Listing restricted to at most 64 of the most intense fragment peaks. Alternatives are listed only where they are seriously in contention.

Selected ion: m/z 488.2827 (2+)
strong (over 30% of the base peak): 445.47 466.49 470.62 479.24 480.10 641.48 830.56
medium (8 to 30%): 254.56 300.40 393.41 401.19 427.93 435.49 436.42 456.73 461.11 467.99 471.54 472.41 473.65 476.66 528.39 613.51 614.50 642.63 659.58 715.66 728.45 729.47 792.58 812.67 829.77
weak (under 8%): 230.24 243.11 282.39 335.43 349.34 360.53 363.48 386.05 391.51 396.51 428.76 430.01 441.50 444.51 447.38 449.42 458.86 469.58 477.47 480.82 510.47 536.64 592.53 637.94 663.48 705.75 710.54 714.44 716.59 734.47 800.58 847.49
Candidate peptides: {"RNAVSLSTK": "95%"}
Formula: C40H74N14O14; Monoisotopic mass: 974.5509 Da; Error: -0.0 ppm; Bond coverage: 4 of 8; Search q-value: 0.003; Order taken from the database: R1-V4, T8-K9
Annotated peaks:
y2-H2O: 230.24
a2: 243.11
y3: 335.43
b4: 441.50
p-H2O 2+: 479.24
b5-H2O: 510.47
b5: 528.39
b6: 641.48
b6 13C: 642.63
b7-H2O: 710.54
b7: 728.45

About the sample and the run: Species in the dataset: Bathymodiolus thermophilus and Bathymodiolus azoricus. The sample: material: gill tissue. Peptides were generated by digestion with trypsin. Fragment m/z values are accurate only to about 0.5.